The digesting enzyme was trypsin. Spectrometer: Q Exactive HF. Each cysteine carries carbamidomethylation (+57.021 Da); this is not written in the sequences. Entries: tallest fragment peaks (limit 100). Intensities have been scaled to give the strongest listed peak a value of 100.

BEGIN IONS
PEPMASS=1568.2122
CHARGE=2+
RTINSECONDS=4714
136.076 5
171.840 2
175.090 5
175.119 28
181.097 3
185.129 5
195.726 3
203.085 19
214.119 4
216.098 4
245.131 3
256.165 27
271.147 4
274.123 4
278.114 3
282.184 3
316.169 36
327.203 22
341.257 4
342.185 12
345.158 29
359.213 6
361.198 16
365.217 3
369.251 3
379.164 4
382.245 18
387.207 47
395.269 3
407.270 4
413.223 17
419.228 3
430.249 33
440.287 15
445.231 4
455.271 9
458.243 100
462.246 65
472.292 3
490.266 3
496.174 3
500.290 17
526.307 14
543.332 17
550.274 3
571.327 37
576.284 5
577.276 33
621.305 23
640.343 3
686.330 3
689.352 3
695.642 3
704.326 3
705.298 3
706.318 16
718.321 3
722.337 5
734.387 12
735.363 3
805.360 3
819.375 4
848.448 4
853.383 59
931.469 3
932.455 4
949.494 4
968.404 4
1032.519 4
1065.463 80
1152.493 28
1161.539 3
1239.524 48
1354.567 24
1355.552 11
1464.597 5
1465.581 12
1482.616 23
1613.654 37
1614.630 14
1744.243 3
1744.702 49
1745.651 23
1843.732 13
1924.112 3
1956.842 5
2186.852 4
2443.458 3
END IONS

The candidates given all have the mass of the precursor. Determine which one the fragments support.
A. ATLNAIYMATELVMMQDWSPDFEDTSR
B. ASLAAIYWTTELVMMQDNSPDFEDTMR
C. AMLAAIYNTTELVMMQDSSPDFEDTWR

Choose C, AMLAAIYNTTELVMMQDSSPDFEDTWR. For the b and y ions, the match counts are 9 for A, 1 for B and 22 for C.

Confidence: 99%
Identified fragments:
- y1, 175.119
- y2, 361.198
- y3, 462.246
- y4, 577.276
- y5, 706.318
- y6, 853.383
- y7, 968.404
- y8, 1065.463
- y9, 1152.493
- y10, 1239.524
- y11, 1354.567
- y12, 1482.616
- y13, 1613.654
- y14, 1744.702
- y16, 1956.842
- b2, 203.085
- b3, 316.169
- b4, 387.207
- b5, 458.243
- b6, 571.327
- b7, 734.387
- b9, 949.494
- y12-18, 1464.597
- y12-17, 1465.581
- b9-18, 931.469
- b9-17, 932.455
- b10-18, 1032.519
- a2, 175.090
- a4, 359.213
- a5, 430.249
- a6, 543.332
- int LA, 185.129
- int NT, 216.098
- int ML, 245.131
- int LAA, 256.165
- int YN, 278.114
- int LAAI, 369.251
- int YNT, 379.164
- int AAIY, 419.228
- int TTEL, 445.231
- imm. Y, 136.076